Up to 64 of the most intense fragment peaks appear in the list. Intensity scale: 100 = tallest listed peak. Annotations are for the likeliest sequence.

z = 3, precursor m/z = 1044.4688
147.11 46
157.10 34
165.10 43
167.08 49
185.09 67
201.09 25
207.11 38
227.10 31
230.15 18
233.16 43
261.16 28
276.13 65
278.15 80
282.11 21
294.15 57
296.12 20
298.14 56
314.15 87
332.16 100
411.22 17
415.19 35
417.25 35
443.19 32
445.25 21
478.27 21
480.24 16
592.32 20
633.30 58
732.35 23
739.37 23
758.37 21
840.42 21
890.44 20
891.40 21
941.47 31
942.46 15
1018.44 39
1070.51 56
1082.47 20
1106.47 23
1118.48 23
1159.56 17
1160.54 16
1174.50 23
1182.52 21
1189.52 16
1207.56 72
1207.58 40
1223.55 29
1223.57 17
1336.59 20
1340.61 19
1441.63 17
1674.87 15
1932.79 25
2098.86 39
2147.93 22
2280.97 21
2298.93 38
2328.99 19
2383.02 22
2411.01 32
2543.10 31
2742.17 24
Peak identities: y2 278.15, y9 1070.51, y1 147.11, y10 1207.58, y8 941.47, b10 1118.48, y4 478.27
ID: CPE[Dehydrated]ALFQPCFLGM[Oxidation]ESCGIHETTFNSIMK, probability 20%; alternatively CPEALFQPCFLGM[Oxidation]ES[Dehydrated]CGIHETTFNSIMK, probability 10%; alternatively CPEALFQPCFLGM[Oxidation]E[Dehydrated]SCGIHETTFNSIMK, probability 5%

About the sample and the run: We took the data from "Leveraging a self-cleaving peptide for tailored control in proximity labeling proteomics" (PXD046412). Sampled organism(s): Homo sapiens. Sample details: material: cells; extract: streptavidin pull-down of biotinylated proteins. The proteins had been digested by trypsin. Note that the instrument was Q Exactive HF. Charge deconvolution was applied to those fragments whose charge was readable.